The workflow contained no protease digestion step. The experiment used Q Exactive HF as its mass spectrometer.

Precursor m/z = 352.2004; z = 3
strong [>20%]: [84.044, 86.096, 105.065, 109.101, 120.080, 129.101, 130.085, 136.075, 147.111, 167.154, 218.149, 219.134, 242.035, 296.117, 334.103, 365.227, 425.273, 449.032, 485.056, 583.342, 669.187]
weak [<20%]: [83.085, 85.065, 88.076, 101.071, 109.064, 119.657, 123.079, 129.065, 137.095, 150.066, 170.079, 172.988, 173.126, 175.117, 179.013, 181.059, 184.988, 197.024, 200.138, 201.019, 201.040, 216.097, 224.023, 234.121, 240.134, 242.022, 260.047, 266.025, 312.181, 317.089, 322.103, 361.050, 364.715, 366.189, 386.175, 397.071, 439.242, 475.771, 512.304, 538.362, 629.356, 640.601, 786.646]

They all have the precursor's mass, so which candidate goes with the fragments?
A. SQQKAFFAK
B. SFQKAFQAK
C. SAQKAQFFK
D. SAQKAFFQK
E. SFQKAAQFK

A, sequence SQQKAFFAK.

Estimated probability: 0.99
Peaks accounted for: 84.044 (immonium Q-17); 101.071 (immonium Q); 120.080 (immonium F); 129.101 (y1-18); 130.085 (y1-17); 147.111 (y1); 200.138 (y2-18); 216.097 (b2); 218.149 (y2); 365.227 (y3); 475.771 (y8-17^2); 512.304 (y4); 583.342 (y5)